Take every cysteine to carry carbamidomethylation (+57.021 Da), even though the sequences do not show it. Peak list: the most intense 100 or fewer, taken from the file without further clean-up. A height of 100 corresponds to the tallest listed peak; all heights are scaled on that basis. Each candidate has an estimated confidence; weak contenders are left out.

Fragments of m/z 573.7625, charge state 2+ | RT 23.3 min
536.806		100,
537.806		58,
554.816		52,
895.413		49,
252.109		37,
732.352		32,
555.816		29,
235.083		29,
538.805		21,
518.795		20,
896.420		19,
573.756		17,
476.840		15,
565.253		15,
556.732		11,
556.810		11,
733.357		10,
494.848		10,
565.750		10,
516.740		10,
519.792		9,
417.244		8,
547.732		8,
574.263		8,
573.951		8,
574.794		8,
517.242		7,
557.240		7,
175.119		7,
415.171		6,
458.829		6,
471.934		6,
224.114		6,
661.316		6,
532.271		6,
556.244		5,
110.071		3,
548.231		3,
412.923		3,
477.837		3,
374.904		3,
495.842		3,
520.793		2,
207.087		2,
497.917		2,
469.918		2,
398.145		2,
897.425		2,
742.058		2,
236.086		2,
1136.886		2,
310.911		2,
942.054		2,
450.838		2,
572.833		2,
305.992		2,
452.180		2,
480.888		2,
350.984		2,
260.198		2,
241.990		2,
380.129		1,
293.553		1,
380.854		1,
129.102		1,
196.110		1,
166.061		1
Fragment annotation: y1 at 175.119; y3 at 417.244; y4 at 532.271; y5 at 661.316; y6 at 732.352; y7 at 895.413; y8++ at 516.740; b2 at 252.109; b3 at 415.171; b2-NH3 at 235.083; b3-NH3 at 398.145; a2 at 224.114; precursor-NH3++ at 565.253; imm(H) at 110.071; b2-NH3 isotope at 236.086; y8++ isotope at 517.242; precursor-NH3++ isotope at 565.750; y6 isotope at 733.357; y7 isotope at 896.420; y7 2nd isotope at 897.425
Leading candidate: NHYAEDLER
Assignment confidence: confident, 99%
Explained intensity: 37%
Residues the ladder does not order: L7-E8

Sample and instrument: Organism(s): Homo sapiens. Fragmented using HCD.